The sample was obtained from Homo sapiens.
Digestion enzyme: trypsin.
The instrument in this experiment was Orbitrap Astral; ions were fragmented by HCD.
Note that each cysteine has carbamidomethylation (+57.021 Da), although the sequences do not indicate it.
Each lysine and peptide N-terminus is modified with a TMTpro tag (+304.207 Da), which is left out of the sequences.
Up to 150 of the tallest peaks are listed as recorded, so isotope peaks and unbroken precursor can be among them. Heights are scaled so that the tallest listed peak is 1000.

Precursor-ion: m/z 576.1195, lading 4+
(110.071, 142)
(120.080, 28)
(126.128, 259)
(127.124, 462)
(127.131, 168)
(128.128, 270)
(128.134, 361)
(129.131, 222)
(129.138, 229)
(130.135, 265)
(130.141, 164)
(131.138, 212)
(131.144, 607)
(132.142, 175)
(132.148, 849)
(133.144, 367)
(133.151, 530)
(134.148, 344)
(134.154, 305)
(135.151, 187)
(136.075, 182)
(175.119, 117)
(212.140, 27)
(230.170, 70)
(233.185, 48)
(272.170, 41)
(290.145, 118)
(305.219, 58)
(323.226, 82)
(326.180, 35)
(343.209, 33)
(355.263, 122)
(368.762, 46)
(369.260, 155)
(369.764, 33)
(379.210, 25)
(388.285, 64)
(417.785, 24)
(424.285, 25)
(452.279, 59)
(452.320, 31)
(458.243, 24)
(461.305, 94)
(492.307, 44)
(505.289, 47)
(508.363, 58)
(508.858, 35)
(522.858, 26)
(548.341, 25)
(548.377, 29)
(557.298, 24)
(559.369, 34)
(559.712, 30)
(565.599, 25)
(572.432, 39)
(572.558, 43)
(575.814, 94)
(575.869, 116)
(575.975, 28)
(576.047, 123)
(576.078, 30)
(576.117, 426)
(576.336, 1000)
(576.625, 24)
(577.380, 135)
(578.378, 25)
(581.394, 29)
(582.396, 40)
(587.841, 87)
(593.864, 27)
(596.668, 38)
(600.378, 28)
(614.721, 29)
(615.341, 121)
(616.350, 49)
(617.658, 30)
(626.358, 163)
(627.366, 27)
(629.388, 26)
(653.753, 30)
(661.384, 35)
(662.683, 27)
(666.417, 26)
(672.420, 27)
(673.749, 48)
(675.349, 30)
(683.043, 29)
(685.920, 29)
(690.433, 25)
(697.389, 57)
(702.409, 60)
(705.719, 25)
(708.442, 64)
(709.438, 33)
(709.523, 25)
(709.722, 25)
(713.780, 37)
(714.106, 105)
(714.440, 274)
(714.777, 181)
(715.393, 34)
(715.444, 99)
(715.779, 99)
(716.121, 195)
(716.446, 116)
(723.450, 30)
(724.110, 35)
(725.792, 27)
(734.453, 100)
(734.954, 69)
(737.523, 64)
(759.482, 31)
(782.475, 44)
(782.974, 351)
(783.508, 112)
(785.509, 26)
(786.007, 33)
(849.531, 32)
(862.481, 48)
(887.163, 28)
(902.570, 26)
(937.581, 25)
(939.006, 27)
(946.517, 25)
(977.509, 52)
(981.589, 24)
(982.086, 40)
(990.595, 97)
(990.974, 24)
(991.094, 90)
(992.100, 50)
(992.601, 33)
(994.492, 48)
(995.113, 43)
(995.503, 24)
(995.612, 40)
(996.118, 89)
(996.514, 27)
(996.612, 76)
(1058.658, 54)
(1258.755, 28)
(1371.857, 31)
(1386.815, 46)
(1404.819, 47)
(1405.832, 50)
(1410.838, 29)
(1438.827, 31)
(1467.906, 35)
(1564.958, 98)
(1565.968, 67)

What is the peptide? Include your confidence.
KPPLAQKPSVAPR (99%)

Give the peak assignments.
m/z 126.128: reporter ion
m/z 127.124: reporter ion
m/z 127.131: reporter ion
m/z 128.128: reporter ion
m/z 128.134: reporter ion
m/z 129.131: reporter ion
m/z 129.138: reporter ion
m/z 130.135: reporter ion
m/z 130.141: reporter ion
m/z 131.138: reporter ion
m/z 131.144: reporter ion
m/z 132.142: reporter ion
m/z 132.148: reporter ion
m/z 133.144: reporter ion
m/z 133.151: reporter ion
m/z 134.148: reporter ion
m/z 134.154: reporter ion
m/z 135.151: reporter ion
m/z 175.119: y_1
m/z 272.170: y_2
m/z 326.180: y_3-17
m/z 343.209: y_3
m/z 369.260: b_1(2+)
m/z 369.764: b_1(2+) iso1
m/z 417.785: b_2(2+)
m/z 522.858: b_4(2+)
m/z 559.369: b_7(3+)
m/z 576.117: parent(4+)
m/z 593.864: y_8(2+)
m/z 626.358: y_6
m/z 627.366: y_6 iso1
m/z 629.388: y_9(2+)
m/z 653.753: b_10(3+)
m/z 685.920: y_10(2+)
m/z 709.523: a_1
m/z 734.453: y_11(2+)
m/z 734.954: y_11(2+) iso1
m/z 737.523: b_1
m/z 782.974: y_12(2+)
m/z 1058.658: y_7
m/z 1467.906: y_11
m/z 1564.958: y_12
m/z 1565.968: y_12 iso1

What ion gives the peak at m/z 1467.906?
Ion y_11 is the peak at m/z 1467.906: the last 11 residues (PLAQKPSVAPR), charge 1+.